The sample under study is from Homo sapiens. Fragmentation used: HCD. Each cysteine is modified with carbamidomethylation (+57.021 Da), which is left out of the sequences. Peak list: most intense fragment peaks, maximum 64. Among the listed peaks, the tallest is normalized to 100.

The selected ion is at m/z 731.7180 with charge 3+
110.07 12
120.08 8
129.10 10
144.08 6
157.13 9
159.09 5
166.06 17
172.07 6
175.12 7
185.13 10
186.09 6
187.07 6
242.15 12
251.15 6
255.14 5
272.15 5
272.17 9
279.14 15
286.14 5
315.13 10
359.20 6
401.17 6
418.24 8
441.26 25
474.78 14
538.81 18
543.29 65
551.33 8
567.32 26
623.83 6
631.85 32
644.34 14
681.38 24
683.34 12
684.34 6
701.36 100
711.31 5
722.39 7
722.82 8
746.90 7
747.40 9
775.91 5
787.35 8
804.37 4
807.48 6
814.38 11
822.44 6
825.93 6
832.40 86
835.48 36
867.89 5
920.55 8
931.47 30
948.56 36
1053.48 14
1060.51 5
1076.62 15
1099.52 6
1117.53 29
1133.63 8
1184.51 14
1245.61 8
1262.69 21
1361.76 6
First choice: GNLRPPSLLQGEVMGTPSSPR, 0.99
Precursor error: -2.3 ppm; Matched intensity: 78%; Cleavages seen: 15 of 20; Protein's organism: Homo sapiens; Neutral mass: 2192.132 Da
Peak assignments:
b2: 172.07
y1: 175.12
QG internal: 186.09
GE internal: 187.07
LQ internal: 242.15
y2-NH3: 255.14
y5^2+: 272.15
y2: 272.17
GEV internal: 286.14
QGE internal: 315.13
y3: 359.20
b8^2+: 418.24
b4: 441.26
b9^2+: 474.78
b10^2+: 538.81
y5: 543.29
b11^2+: 567.32
b12^2+: 631.85
y6: 644.34
b13^2+: 681.38
y7-H2O: 683.34
y7: 701.36
b7: 722.39
b14^2+: 746.90
b14^2+ M+1: 747.40
a8: 807.48
y8-H2O: 814.38
b16^2+: 825.93
y8: 832.40
b8: 835.48
y9: 931.47
b9: 948.56
y10: 1060.51
b10: 1076.62
y11-H2O: 1099.52
y11: 1117.53
b11: 1133.63
b12: 1262.69
b13: 1361.76